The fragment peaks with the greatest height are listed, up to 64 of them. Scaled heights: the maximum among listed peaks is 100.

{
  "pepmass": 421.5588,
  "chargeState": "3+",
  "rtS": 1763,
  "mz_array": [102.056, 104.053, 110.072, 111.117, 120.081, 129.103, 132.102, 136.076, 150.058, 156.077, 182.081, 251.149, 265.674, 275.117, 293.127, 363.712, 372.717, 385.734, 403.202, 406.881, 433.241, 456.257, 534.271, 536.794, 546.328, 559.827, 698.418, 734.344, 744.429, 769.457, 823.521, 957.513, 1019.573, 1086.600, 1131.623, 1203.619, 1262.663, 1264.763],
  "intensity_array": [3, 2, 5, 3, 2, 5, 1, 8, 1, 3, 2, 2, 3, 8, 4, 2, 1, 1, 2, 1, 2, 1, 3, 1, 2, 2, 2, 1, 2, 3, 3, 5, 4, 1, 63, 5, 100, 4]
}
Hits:
* RRSETVVERM (confidence 90%)
Modifications: none | Chemical formula: C50H91N19O17S | Monoisotopic mass: 1261.6561 Da | Precursor error: -1.2 ppm | Share of listed intensity explained: 43% | Cleavages seen: 3 of 9 | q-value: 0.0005 | Protein: Plexin-B2 (PLXNB2, O15031) | Order not fixed by the main ion series: R1-V6, V7-E8
Annotated peaks: 150.06 -> y1+; 534.27 -> y4+; 957.51 -> b8+; 1262.66 -> precursor+; 102.06 -> Imm-E; 104.05 -> Imm-M

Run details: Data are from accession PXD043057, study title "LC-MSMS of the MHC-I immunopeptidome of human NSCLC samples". The sample originates from Homo sapiens. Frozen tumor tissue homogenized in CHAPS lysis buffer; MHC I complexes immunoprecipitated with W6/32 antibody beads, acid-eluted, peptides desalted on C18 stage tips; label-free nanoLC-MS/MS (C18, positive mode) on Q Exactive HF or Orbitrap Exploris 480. Experimental condition: material: lung tumor tissue; clinical group: non-small cell lung carcinoma; extract: MHC class I immunoprecipitation (W6/32), eluted peptides. The workflow contained no protease digestion step.